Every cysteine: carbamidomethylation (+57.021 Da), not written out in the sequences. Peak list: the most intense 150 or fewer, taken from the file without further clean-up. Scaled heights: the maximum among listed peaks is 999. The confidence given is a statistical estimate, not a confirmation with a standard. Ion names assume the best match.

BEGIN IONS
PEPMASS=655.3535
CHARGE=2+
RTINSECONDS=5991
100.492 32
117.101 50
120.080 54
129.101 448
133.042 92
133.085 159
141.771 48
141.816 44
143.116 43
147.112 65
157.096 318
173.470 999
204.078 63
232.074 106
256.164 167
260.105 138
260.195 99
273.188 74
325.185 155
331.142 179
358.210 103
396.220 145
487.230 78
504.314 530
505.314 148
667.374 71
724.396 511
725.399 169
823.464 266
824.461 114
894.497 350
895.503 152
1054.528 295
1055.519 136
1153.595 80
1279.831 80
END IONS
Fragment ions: {"120.08": "imm(F)", "129.10": "a1", "133.04": "imm(C(cam))", "147.11": "y1", "157.10": "b1", "204.08": "CA-CO internal", "232.07": "CA internal", "256.16": "b2", "260.11": "VC internal", "260.20": "y2", "331.14": "VCA internal", "358.21": "PFL internal", "487.23": "b4", "504.31": "y4", "505.31": "y4 iso1", "667.37": "y5", "724.40": "y6", "725.40": "y6 iso1", "823.46": "y7", "824.46": "y7 iso1", "894.50": "y8", "895.50": "y8 iso1", "1054.53": "y9", "1153.60": "y10"}
Match: (+43.01)-IVCAVGYPFLK
Posterior probability: 90%
Elemental formula: C62H96N14O15S | Theoretical neutral mass: 1308.6900 Da | Explained intensity: 70% | Bond coverage: 9 of 10 | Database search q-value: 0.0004

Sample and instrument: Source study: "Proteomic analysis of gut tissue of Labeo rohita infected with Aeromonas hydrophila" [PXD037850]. This sample is of Labeo rohita origin. Conditions of this sample: material: intestine tissue; treatment: vehicle (PBS injection); time: 48 hours post infection. Digestion was done with trypsin. MS2 spectra: HCD, acquired on Orbitrap Fusion.